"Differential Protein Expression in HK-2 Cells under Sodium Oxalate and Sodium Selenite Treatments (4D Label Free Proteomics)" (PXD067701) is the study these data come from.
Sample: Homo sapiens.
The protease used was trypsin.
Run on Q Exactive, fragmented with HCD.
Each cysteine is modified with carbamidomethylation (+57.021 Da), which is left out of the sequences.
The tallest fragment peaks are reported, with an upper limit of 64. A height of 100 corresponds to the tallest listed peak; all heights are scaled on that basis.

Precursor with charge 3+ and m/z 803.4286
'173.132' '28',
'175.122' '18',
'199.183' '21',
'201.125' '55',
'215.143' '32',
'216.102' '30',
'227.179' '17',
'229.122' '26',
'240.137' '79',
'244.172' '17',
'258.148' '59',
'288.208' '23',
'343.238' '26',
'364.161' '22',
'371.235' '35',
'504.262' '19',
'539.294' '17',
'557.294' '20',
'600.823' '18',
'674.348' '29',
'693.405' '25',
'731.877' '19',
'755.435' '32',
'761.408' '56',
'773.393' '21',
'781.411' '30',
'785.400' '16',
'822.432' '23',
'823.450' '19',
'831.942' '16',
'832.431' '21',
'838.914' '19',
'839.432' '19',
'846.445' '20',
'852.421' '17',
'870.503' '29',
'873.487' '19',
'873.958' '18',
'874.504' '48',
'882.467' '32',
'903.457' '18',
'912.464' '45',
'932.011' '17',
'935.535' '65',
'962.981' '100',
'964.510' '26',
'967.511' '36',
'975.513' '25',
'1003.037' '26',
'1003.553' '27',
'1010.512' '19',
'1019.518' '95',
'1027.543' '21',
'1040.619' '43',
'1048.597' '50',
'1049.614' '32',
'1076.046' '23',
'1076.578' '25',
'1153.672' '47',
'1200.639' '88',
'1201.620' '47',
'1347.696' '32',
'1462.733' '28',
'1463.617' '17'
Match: GSLIITFDVDFPKEQLTEEAR
Certainty: very strong, 99%
Modified residues: none; Elemental formula: C108H170N26O36; Calculated monoisotopic mass: 2407.2271 Da; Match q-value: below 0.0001; Source protein: DnaJ homolog subfamily B member 11 (DNAJB11, Q9UBS4); Organism: Homo sapiens; Measured neutral mass: 2407.264 Da
Assigned peaks: 175.122 -> y1; 240.137 -> b3-H2O; 258.148 -> b3; 343.238 -> a4; 371.235 -> b4; 600.823 -> y10++; 674.348 -> y11++; 731.877 -> y12++; 773.393 -> b14-NH3++; 781.411 -> y13++; 838.914 -> y14++; 846.445 -> y7; 903.457 -> y15-H2O++; 912.464 -> y15++; 962.981 -> y16++; 1010.512 -> y17-H2O++; 1019.518 -> y17++; 1076.046 -> y18++; 1200.639 -> y10; 1347.696 -> y11; 1462.733 -> y12